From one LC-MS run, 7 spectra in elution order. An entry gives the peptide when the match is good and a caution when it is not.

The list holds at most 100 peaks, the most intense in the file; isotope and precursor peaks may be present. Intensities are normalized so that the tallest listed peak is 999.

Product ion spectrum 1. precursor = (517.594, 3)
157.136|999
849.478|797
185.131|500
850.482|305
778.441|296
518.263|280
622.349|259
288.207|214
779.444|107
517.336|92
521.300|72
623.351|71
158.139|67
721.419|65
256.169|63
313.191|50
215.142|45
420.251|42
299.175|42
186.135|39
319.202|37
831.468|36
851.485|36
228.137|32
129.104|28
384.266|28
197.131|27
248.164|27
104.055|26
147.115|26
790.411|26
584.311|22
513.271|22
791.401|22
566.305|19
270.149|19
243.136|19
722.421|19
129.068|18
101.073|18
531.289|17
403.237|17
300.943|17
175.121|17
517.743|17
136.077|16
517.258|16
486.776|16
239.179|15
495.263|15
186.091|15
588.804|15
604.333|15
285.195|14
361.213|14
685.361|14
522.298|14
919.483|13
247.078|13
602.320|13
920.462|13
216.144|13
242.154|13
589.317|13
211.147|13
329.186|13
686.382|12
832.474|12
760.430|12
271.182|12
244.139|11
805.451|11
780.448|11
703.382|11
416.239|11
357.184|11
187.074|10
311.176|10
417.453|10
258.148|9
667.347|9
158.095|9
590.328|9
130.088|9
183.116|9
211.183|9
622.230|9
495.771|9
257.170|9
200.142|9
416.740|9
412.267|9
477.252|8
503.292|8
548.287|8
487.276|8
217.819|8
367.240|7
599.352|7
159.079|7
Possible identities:
1) EIMDAANDTGASVKK at M+1	medium
Fragment matches: 104.055 -> immonium M; 129.104 -> y1-H2O; 130.088 -> y1-NH3; 147.115 -> y1; 215.142 -> a2; 216.144 -> a2 M+1; 243.136 -> b2; 495.771 -> y10++; 517.258 -> p+++; 531.289 -> y11++; 588.804 -> y12++; 805.451 -> y8; 919.483 -> y9

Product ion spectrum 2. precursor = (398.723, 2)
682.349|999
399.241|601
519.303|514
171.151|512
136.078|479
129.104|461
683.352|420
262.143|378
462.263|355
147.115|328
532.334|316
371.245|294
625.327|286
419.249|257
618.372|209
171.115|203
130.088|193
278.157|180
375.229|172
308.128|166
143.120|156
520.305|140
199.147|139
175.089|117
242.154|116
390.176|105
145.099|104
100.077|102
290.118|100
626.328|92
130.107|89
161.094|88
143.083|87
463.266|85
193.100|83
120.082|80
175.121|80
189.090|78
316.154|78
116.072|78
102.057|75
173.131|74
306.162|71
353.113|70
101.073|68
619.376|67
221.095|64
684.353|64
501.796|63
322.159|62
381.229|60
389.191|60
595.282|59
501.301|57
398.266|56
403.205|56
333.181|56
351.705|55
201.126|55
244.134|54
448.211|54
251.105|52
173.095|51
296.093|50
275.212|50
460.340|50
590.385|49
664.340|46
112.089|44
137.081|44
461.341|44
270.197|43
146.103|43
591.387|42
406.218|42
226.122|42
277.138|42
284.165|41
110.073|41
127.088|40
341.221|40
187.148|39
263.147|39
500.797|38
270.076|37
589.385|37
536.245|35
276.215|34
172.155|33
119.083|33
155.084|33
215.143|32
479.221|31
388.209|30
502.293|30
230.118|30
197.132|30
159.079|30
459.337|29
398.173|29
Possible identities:
1) LGYSLDK at M+1	high
Fragment matches: 129.104 -> y1-H2O; 130.088 -> y1-NH3; 130.107 -> y1-H2O M+1; 136.078 -> immonium Y; 137.081 -> immonium Y M+1; 143.120 -> a2; 147.115 -> y1; 171.115 -> b2; 244.134 -> y2-H2O; 262.143 -> y2; 263.147 -> y2 M+1; 290.118 -> int GYS-H2O; 308.128 -> int GYS; 316.154 -> int SLD; 375.229 -> y3; 403.205 -> b4-H2O; 462.263 -> y4; 463.266 -> y4 M+1; 479.221 -> int YSLD; 625.327 -> y5; 626.328 -> y5 M+1; 664.340 -> y6-H2O; 682.349 -> y6; 683.352 -> y6 M+1; 684.353 -> y6 M+2

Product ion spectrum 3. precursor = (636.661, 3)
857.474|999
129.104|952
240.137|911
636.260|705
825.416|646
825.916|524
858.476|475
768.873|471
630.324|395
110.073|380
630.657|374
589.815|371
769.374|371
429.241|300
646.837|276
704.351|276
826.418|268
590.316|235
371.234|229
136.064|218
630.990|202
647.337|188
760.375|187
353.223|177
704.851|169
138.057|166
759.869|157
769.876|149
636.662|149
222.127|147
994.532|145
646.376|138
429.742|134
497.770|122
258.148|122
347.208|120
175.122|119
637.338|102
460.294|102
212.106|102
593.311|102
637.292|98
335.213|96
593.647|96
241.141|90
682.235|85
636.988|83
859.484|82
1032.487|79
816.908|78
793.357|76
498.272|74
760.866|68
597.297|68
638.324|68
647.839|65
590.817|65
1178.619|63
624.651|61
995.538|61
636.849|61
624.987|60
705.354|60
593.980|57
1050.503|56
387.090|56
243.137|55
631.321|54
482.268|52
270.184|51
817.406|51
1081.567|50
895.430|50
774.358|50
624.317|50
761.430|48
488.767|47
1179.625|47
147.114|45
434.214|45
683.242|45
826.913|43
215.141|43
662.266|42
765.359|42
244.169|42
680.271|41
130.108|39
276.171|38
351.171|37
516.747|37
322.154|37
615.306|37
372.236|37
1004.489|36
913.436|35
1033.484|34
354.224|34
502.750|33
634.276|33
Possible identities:
1) EKIEDNPSHPNWLATR at M+1	high
Fragment matches: 110.073 -> immonium H; 175.122 -> y1; 212.106 -> int NP; 215.141 -> int IE-CO; 240.137 -> b2-H2O; 241.141 -> b2-H2O M+1; 243.137 -> int IE; 258.148 -> b2; 276.171 -> y2; 322.154 -> int PSH; 347.208 -> y3; 353.223 -> b3-H2O; 354.224 -> b3-H2O M+1; 371.234 -> b3; 372.236 -> b3 M+1; 429.241 -> y7++; 429.742 -> y7++ M+1; 460.294 -> y4; 482.268 -> b4-H2O; 488.767 -> y8-H2O++; 497.770 -> y8++; 498.272 -> y8++ M+1; 516.747 -> b9-H2O++; 589.815 -> y10++; 590.316 -> y10++ M+1; 590.817 -> y10++ M+2; 593.311 -> y15+++; 593.647 -> y15+++ M+1; 593.980 -> y15+++ M+2; 597.297 -> b5-H2O; 615.306 -> b5; 630.324 -> p-H2O+++; 630.657 -> p-H2O+++ M+1; 630.990 -> p-H2O+++ M+2; 631.321 -> p-H2O+++ M+3; 638.324 -> y11-NH3++; 646.376 -> y5; 646.837 -> y11++; 647.337 -> y11++ M+1; 647.839 -> y11++ M+2; 704.351 -> y12++; 704.851 -> y12++ M+1; 705.354 -> y12++ M+2; 759.869 -> y13-H2O++; 760.375 -> y13-H2O++ M+1; 768.873 -> y13++; 769.374 -> y13++ M+1; 769.876 -> y13++ M+2; 816.908 -> y14-NH3++; 817.406 -> y14-NH3++ M+1; 825.416 -> y14++; 825.916 -> y14++ M+1; 826.418 -> y14++ M+2; 826.913 -> y14++ M+3; 857.474 -> y7; 858.476 -> y7 M+1; 859.484 -> y7 M+2; 895.430 -> b8-H2O; 913.436 -> b8; 994.532 -> y8; 995.538 -> y8 M+1; 1032.487 -> b9-H2O; 1033.484 -> b9-H2O M+1; 1050.503 -> b9; 1081.567 -> y9; 1178.619 -> y10; 1179.625 -> y10 M+1

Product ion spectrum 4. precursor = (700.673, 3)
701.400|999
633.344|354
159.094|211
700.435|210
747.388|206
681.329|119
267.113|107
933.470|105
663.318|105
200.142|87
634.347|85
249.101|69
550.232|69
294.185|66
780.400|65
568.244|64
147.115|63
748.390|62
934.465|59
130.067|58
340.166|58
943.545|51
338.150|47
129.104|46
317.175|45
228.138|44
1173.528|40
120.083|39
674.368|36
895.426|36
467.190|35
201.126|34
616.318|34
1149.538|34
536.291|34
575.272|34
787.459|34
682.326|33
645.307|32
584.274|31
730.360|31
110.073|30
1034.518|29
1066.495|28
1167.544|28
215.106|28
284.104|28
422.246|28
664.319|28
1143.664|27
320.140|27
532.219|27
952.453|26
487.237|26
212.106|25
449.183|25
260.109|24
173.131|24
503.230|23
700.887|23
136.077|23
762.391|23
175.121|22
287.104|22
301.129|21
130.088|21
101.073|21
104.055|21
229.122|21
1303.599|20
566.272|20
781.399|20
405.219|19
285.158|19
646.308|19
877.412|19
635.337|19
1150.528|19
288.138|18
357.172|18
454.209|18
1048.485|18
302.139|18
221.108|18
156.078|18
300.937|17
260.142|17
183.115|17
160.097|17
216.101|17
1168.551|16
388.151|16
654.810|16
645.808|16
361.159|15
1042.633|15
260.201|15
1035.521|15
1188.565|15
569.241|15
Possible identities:
1) EHAETIVN[+0.9840]GNTWNPNQFK	high
Fragment matches: 101.073 -> immonium Q; 110.073 -> immonium H; 120.083 -> immonium F; 129.104 -> y1-H2O; 130.088 -> y1-NH3; 147.115 -> y1; 159.094 -> immonium W; 160.097 -> immonium W M+1; 212.106 -> int NP; 215.106 -> int VN[+0.9840]; 216.101 -> int NT; 249.101 -> b2-H2O; 260.142 -> int TW-CO; 267.113 -> b2; 287.104 -> int N[+0.9840]GN; 288.138 -> int TW; 294.185 -> y2; 302.139 -> int AET; 317.175 -> y5++; 320.140 -> b3-H2O; 338.150 -> b3; 340.166 -> int PNQ; 388.151 -> int N[+0.9840]GNT; 405.219 -> y3-NH3; 422.246 -> y3; 449.183 -> b4-H2O; 454.209 -> int NPNQ; 467.190 -> b4; 487.237 -> int PNQF; 536.291 -> y4; 550.232 -> b5-H2O; 566.272 -> y9-NH3++; 568.244 -> b5; 575.272 -> b11-H2O++; 584.274 -> b11++; 616.318 -> y5-NH3; 633.344 -> y5; 634.347 -> y5 M+1; 663.318 -> b6-H2O; 664.319 -> b6-H2O M+1; 681.329 -> b6; 730.360 -> y6-NH3; 747.388 -> y6; 748.390 -> y6 M+1; 762.391 -> b7-H2O; 780.400 -> b7; 781.399 -> b7 M+1; 877.412 -> b8-H2O; 895.426 -> b8; 933.470 -> y7; 952.453 -> b9; 1034.518 -> y8; 1035.521 -> y8 M+1; 1048.485 -> b10-H2O; 1066.495 -> b10; 1149.538 -> b11-H2O; 1167.544 -> b11; 1168.551 -> b11 M+1; 1188.565 -> y10-NH3; 1303.599 -> y11-NH3

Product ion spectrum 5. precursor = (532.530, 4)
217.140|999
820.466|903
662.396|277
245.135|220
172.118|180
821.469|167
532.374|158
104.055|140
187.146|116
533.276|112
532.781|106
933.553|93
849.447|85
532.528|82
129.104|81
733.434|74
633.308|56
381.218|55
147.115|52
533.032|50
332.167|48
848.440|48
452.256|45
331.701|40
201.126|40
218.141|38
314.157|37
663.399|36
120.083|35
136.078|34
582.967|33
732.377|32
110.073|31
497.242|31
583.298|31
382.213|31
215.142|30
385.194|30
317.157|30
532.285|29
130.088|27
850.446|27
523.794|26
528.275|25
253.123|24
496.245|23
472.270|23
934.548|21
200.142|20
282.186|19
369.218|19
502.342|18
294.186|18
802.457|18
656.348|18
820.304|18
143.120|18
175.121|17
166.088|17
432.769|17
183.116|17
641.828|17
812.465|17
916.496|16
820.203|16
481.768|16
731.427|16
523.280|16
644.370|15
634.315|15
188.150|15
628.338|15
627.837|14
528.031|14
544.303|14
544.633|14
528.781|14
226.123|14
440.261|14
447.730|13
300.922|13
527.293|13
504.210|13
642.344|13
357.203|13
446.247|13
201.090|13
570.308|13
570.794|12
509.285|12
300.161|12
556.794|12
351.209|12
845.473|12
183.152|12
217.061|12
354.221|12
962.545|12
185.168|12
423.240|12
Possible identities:
1) KN[-17.0265]GVDTDKAEVAALVHDYAK	very low
Fragment matches: 110.073 -> immonium H; 129.104 -> y1-H2O; 130.088 -> y1-NH3; 136.078 -> immonium Y; 147.115 -> y1; 200.142 -> y2-H2O; 201.126 -> y2-NH3; 226.123 -> b2; 317.157 -> y5++; 354.221 -> a4; 381.218 -> y3; 382.213 -> b4; 447.730 -> b9-H2O++; 472.270 -> y13+++; 496.245 -> y4; 497.242 -> b5; 528.031 -> p-H2O++++; 528.275 -> p-NH3++++; 532.528 -> p++++; 532.781 -> p++++ M+1; 533.032 -> p++++ M+2; 582.967 -> b17+++; 583.298 -> b17+++ M+1; 633.308 -> y5; 634.315 -> y5 M+1; 641.828 -> b13++; 732.377 -> y6; 916.496 -> y8

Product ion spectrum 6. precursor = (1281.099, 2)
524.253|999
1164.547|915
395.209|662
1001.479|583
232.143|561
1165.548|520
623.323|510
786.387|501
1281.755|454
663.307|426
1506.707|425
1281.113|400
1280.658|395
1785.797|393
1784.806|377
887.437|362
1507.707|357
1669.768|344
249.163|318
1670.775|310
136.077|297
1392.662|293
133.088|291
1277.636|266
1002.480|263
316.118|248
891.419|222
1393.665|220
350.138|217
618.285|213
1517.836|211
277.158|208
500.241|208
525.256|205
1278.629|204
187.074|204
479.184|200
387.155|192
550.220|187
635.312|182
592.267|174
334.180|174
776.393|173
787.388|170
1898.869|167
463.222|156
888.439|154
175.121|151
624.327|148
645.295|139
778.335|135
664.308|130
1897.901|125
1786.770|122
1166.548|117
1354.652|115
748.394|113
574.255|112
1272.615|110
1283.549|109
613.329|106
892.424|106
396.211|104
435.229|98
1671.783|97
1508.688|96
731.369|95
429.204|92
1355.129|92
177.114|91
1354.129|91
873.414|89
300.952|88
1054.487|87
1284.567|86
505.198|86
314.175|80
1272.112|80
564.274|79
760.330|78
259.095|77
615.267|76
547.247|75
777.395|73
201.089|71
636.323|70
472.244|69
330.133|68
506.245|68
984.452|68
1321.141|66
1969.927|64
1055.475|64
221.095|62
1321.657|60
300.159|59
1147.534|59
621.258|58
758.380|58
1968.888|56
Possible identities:
1) LYGEEALDYNDIYNTYVEYGR at M+1	high
Fragment matches: 136.077 -> immonium Y; 175.121 -> y1; 187.074 -> int GE; 201.089 -> int EA; 221.095 -> int YG; 232.143 -> y2; 249.163 -> a2; 259.095 -> int EE; 277.158 -> b2; 300.159 -> int ALD; 314.175 -> int EAL; 316.118 -> int GEE; 330.133 -> int EEA; 334.180 -> b3; 350.138 -> int YGE; 387.155 -> int GEEA; 395.209 -> y3; 396.211 -> y3 M+1; 429.204 -> int EALD; 435.229 -> a4; 463.222 -> b4; 479.184 -> int YGEE; 506.245 -> y4-H2O; 524.253 -> y4; 525.256 -> y4 M+1; 564.274 -> a5; 574.255 -> b5-H2O; 592.267 -> b5; 623.323 -> y5; 624.327 -> y5 M+1; 635.312 -> a6; 645.295 -> b6-H2O; 663.307 -> b6; 664.308 -> b6 M+1; 748.394 -> a7; 758.380 -> b7-H2O; 776.393 -> b7; 777.395 -> b7 M+1; 786.387 -> y6; 787.388 -> y6 M+1; 873.414 -> b8-H2O; 887.437 -> y7; 888.439 -> y7 M+1; 891.419 -> b8; 892.424 -> b8 M+1; 984.452 -> y8-NH3; 1001.479 -> y8; 1002.480 -> y8 M+1; 1054.487 -> b9; 1164.547 -> y9; 1165.548 -> y9 M+1; 1166.548 -> y9 M+2; 1277.636 -> y10; 1278.629 -> y10 M+1; 1283.549 -> b11; 1392.662 -> y11; 1393.665 -> y11 M+1; 1506.707 -> y12; 1507.707 -> y12 M+1; 1669.768 -> y13; 1670.775 -> y13 M+1; 1671.783 -> y13 M+2; 1784.806 -> y14; 1785.797 -> y14 M+1

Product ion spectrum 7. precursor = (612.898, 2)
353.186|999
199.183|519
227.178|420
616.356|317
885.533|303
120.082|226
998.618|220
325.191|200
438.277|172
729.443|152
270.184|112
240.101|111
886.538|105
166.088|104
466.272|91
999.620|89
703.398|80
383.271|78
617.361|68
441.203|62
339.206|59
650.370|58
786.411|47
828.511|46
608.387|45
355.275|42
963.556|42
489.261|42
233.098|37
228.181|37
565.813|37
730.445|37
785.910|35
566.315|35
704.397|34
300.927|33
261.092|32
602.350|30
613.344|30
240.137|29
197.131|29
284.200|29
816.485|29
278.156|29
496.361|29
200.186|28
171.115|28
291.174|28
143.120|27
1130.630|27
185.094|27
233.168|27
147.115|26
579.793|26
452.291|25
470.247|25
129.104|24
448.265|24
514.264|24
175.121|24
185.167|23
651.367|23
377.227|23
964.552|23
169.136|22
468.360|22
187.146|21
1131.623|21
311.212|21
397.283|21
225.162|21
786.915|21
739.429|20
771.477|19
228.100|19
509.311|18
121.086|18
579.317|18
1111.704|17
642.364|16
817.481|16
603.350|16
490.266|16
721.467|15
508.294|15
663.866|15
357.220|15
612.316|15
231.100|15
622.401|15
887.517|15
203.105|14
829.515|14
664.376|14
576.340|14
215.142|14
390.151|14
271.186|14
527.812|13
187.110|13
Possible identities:
1) ILIGVLPAAVMK	high
Fragment matches: 129.104 -> y1-H2O; 147.115 -> y1; 199.183 -> a2; 200.186 -> a2 M+1; 227.178 -> b2; 228.181 -> b2 M+1; 240.137 -> int PAA; 270.184 -> int IGV; 271.186 -> int IGV M+1; 278.156 -> y2; 284.200 -> int LIG; 339.206 -> int PAAV; 377.227 -> y3; 383.271 -> int LIGV; 397.283 -> b4; 448.265 -> y4; 468.360 -> a5; 470.247 -> int PAAVM; 496.361 -> b5; 616.356 -> y6; 617.361 -> y6 M+1; 729.443 -> y7; 730.445 -> y7 M+1; 828.511 -> y8; 829.515 -> y8 M+1; 885.533 -> y9; 886.538 -> y9 M+1; 998.618 -> y10; 999.620 -> y10 M+1; 1111.704 -> y11

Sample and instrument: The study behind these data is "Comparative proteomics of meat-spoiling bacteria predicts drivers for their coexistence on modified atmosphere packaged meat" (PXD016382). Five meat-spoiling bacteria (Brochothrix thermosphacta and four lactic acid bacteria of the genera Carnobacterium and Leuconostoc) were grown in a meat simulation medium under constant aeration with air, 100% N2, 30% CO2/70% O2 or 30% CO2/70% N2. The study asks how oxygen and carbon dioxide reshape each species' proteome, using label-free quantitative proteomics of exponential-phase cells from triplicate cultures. Sample conditions: material: bacterial cells; medium: meat simulation medium; time: exponential growth phase. Digestion of the proteins employed trypsin. Instrument and fragmentation method: Q Exactive HF-X, HCD.